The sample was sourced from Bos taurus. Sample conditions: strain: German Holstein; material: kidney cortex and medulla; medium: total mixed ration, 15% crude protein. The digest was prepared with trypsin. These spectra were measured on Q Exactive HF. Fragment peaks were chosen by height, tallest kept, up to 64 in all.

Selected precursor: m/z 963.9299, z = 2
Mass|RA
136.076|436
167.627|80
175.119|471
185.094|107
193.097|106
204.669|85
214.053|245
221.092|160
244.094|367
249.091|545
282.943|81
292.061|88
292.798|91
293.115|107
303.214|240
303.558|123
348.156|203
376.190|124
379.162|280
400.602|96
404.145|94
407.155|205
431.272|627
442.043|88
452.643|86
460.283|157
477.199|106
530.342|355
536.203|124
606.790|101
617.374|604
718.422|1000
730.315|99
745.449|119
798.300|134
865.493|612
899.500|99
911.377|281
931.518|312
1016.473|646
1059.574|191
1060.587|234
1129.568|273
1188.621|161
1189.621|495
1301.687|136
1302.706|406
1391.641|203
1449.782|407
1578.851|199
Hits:
1. DAGYEFDIC(triox)FTSVQKR [fairly confident, 90%]
PTMs: trioxidation on C9
Precursor error: -0.7 ppm
Intensity explained: 57%
Bond coverage: 12 of 15
Order taken from the database: D1-G3, F6-D7
Peak annotations: 175.119: y1; 303.214: y2; 431.272: y3; 530.342: y4; 617.374: y5; 718.422: y6; 865.493: y7; 1016.473: y8; 1129.568: y9; 244.094: b3; 407.155: b4; 536.203: b5; 798.300: b7; 911.377: b8; 379.162: a4; 193.097: internal GY-CO; 221.092: internal GY; 293.115: internal YE; 376.190: internal FDI; 136.076: immonium Y